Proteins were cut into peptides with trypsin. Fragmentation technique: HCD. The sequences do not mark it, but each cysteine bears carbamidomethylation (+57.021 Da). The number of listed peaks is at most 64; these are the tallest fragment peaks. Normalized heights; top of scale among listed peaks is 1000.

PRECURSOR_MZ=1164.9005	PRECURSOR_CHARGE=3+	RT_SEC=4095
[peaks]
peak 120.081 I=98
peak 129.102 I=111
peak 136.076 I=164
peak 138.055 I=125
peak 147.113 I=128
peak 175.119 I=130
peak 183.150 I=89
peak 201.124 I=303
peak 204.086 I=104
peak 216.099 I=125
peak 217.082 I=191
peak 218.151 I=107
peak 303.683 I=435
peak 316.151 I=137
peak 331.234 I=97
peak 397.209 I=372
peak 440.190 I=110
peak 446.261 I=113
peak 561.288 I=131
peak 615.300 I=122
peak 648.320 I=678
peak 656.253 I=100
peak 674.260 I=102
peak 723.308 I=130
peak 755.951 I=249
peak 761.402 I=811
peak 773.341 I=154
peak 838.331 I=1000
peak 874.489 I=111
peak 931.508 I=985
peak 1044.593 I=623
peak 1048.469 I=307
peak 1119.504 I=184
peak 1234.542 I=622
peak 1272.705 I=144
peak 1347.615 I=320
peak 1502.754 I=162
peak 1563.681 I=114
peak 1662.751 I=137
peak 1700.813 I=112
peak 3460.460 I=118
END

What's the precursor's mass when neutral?
3491.680 Da [(m/z − 1.00728) × 3].

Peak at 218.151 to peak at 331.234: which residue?
A difference of 113.083 is observed; it matches leucine or isoleucine (L/I), residue mass 113.084.

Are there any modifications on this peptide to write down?
No, none to report.

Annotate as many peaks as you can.
y1 +K 147.113; y2 +A 218.151; y3 +L 331.234; y4 +D 446.261; y5 +D 561.288; y6 +S 648.320; y7 +I 761.402; y8 +I 874.489; y9 +G 931.508; y10 +L 1044.593; y12 +DI 1272.705; y14 +DD 1502.754; b5 440.190; b8 +PAD 723.308; b9 +D 838.331; b11 +PL 1048.469; b12 +A 1119.504; b13 +D 1234.542; b14 +I 1347.615; b16 +SE 1563.681; b17 +V 1662.751; y1-H2O 129.102; y2-NH3 201.124; y6-NH3 2+ 316.151; y16-NH3 1700.813; b16-H2O 2+ 773.341; int. NT 216.099; int. SE 217.082; int. DPLA 397.209

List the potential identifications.
SGTHGPADDPLADISEVLNTDDDILGIISDDLAK, secure, 99%